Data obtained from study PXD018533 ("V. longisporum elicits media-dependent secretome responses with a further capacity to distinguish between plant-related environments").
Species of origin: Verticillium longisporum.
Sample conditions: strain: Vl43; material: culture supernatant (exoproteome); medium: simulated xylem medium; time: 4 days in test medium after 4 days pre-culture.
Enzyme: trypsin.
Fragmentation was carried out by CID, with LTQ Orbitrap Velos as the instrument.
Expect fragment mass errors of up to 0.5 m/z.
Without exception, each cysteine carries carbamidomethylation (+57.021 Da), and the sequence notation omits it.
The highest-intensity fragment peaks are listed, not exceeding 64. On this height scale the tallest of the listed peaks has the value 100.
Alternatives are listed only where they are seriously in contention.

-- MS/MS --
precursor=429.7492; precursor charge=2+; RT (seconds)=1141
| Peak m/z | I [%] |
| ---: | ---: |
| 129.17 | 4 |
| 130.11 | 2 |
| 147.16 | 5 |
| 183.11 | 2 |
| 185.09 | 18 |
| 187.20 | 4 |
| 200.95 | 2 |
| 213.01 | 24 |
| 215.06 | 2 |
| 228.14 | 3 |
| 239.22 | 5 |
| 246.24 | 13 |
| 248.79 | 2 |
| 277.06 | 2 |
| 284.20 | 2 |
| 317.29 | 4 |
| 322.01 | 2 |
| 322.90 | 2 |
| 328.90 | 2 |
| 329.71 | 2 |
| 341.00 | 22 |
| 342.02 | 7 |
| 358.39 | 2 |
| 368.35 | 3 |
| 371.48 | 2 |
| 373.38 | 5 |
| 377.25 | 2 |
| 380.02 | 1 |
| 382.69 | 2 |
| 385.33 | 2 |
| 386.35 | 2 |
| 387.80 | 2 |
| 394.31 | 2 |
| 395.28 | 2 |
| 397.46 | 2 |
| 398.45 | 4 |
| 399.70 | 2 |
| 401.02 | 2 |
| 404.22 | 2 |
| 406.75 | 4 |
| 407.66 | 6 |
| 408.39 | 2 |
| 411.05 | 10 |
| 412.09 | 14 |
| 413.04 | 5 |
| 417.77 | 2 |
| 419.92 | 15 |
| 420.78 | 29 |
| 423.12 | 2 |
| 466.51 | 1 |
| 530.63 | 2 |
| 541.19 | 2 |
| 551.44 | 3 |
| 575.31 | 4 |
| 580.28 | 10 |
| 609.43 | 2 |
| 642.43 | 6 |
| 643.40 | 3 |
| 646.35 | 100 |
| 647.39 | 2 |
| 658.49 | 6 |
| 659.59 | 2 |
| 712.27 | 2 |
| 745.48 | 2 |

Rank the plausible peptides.
1. LVAEEVAK	98%

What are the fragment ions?
147.16 is y1, 317.29 is y3, 575.31 is y5, 646.35 is y6, 745.48 is y7, 213.01 is b2, 284.20 is b3, 129.17 is y1-H2O, 185.09 is a2, 420.78 is p-H2O(2+), 647.39 is y6 M+1

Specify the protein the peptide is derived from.
Acetylesterase like protein (HYQ45_003529, A0A8I2ZVF0), residues 304 to 311 (shared; other genes: 4).

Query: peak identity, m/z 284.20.
You are looking at b3 at m/z 284.20, which corresponds to the first 3 residues (LVA), charge 1+.